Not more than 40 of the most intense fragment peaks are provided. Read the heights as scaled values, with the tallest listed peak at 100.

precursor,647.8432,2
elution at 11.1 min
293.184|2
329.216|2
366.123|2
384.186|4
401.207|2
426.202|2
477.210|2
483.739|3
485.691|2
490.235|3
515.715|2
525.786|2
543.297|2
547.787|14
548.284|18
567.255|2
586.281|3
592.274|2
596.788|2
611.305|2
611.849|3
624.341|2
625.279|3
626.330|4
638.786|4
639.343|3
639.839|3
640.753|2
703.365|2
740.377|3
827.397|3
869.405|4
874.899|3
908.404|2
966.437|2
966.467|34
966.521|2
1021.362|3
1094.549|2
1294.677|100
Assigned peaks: y3+ (401.207) | y5+ (626.330) | y6+ (740.377) | y7+ (869.405) | y8+ (966.467) | y8++ (483.739) | y9+ (1094.549) | y9++ (547.787) | b3+ (329.216) | y3-NH3+ (384.186) | y7-H2O++ (426.202) | prec+ (1294.677) | y9++ iso1 (548.284)
Candidate: SIKPENPQPER
Confidence: 0.99
Modifications: none
Elemental formula: C55H91N17O19
Calculated monoisotopic mass: 1293.6677 Da
Mass error: +3.2 ppm
Matched intensity: 75%
Bond coverage: 6 of 10
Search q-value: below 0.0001
Precursor neutral mass: 1293.672 Da
Residues whose order the peaks leave open: S1-I2, P7-Q8, P9-R11

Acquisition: The sample is from Brucella abortus. Recorded for this sample: material: cell lysate; extract: Strep-tag affinity pull-down of MpcA (MagStrep XT beads). Protease used: trypsin. The data come from timsTOF Pro.